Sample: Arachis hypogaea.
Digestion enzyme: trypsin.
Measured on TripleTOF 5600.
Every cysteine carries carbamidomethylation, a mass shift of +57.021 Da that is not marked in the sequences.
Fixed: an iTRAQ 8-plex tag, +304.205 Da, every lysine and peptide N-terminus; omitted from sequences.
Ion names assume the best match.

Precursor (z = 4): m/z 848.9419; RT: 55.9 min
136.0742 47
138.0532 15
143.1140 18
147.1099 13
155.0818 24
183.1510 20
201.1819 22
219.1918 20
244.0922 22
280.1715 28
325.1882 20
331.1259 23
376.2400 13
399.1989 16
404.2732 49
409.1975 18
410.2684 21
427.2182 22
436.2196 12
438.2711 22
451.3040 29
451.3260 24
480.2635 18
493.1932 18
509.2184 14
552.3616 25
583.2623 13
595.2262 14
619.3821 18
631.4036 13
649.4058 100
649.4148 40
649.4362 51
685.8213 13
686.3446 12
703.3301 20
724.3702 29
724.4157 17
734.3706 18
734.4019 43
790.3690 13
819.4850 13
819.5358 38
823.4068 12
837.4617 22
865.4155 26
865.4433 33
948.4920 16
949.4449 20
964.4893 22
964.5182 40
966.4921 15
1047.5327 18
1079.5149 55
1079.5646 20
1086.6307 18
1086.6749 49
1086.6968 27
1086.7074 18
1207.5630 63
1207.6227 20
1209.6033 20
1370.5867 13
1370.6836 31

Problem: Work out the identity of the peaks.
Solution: 136.0742 -> immonium Y, 325.1882 -> internal-PGLG, 331.1259 -> internal-SQD, 404.2732 -> b1, 410.2684 -> y5^2+, 427.2182 -> internal-PLSE, 438.2711 -> internal-PGLGL, 451.3260 -> y1, 493.1932 -> internal-SEFE, 552.3616 -> y2, 619.3821 -> b3, 631.4036 -> y3-H2O, 649.4148 -> y3, 703.3301 -> internal-PLSEFE, 734.4019 -> b4, 819.5358 -> y5, 837.4617 -> y13-H2O^2+, 865.4433 -> b5, 964.5182 -> b6, 1079.5149 -> b7, 1086.6749 -> y8, 1370.6836 -> b9

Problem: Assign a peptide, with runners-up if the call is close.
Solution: VSQDMVDQYFSPLSEFEPGLGLPTK (prob. 99%)

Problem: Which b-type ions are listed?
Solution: b1, b3, b4, b5, b6, b7 and b9.